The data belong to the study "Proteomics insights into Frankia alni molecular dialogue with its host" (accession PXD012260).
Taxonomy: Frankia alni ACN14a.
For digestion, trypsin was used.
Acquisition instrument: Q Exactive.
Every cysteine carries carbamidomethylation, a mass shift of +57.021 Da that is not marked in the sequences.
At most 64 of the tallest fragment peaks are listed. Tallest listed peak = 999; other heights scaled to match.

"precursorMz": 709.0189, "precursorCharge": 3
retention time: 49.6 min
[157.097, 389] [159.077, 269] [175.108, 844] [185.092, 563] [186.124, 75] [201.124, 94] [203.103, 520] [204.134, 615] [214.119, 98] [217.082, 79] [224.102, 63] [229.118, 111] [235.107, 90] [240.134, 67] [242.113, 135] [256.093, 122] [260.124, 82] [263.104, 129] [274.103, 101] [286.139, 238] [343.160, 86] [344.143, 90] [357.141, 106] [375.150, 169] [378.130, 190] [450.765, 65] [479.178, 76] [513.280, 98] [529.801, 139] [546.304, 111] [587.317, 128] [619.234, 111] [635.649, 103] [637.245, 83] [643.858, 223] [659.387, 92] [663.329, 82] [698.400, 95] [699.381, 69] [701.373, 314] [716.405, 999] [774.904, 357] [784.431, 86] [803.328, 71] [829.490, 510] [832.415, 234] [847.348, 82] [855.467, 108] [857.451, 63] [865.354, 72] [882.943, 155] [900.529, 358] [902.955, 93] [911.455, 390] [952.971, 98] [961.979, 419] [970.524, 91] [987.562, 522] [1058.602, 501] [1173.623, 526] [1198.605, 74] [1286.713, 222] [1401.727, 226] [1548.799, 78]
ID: TTTGTDFDLDASAIGLRADGK (prob. 99%)
PTMs: none
Chemical formula: C89H145N25O35
Matched intensity: 86%
Bond coverage: 16 of 20
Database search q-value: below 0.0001
Measured neutral mass: 2124.035 Da
Stretches of unproven order: R17-D19, G20-K21
Fragment ions: 159.077 -> int TG | 175.108 -> a2 | 185.092 -> b2-H2O | 186.124 -> y2-H2O | 201.124 -> int DL-CO | 203.103 -> b2 | 204.134 -> y2 | 217.082 -> int TD | 229.118 -> int DL | 235.107 -> int DF-CO | 242.113 -> int TTG-H2O | 256.093 -> int GTD-H2O | 260.124 -> int TTG | 263.104 -> int DF | 274.103 -> int GTD | 286.139 -> b3-H2O | 343.160 -> b4-H2O | 344.143 -> int DLD | 375.150 -> int TGTD | 378.130 -> int DFD | 450.765 -> y9(2+) | 479.178 -> int TDFD | 529.801 -> y11(2+) | 546.304 -> y5 | 587.317 -> y12(2+) | 643.858 -> y13(2+) | 659.387 -> y6 | 698.400 -> y7-H2O | 699.381 -> y7-NH3 | 701.373 -> y14(2+) | 716.405 -> y7 | 774.904 -> y15(2+) | 829.490 -> y8 | 832.415 -> y16(2+) | 882.943 -> y17(2+) | 900.529 -> y9 | 911.455 -> y18(2+) | 952.971 -> y19-H2O(2+) | 961.979 -> y19(2+) | 970.524 -> y10-NH3 | 987.562 -> y10 | 1058.602 -> y11 | 1173.623 -> y12 | 1286.713 -> y13 | 1401.727 -> y14 | 1548.799 -> y15